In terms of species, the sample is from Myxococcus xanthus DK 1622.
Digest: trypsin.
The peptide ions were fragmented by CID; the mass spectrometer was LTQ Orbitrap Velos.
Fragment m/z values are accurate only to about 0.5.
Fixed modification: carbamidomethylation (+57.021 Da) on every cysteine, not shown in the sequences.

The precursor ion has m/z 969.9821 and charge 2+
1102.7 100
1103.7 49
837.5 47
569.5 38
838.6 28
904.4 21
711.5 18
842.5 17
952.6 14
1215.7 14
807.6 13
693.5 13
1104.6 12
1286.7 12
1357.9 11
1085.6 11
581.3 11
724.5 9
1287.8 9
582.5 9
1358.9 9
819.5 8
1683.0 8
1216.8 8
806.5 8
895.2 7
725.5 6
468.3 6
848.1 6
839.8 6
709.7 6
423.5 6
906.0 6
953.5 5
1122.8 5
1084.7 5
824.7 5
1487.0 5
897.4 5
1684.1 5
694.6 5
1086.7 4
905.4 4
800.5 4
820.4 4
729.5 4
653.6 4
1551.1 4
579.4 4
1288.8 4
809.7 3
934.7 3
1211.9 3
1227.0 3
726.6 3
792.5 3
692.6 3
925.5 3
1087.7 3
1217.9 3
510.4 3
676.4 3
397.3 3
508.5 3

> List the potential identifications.
  GAQPVEAAIPFEHTTSGLN (confidence 99%)

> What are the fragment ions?
653.6 -> b7, 711.5 -> y7-H2O, 724.5 -> b8, 729.5 -> y7, 819.5 -> b9-H2O, 820.4 -> b9-H2O isotope, 837.5 -> b9, 838.6 -> b9 isotope, 934.7 -> b10, 1084.7 -> y10-H2O, 1085.6 -> y10-NH3, 1086.7 -> y10-NH3 isotope, 1102.7 -> y10, 1103.7 -> y10 isotope, 1215.7 -> y11, 1216.8 -> y11 isotope, 1286.7 -> y12, 1287.8 -> y12 isotope, 1357.9 -> y13, 1358.9 -> y13 isotope, 1683.0 -> y16, 1684.1 -> y16 isotope

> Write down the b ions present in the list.
b7, b8, b9 and b10.

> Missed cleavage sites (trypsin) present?
Missed cleavages: none.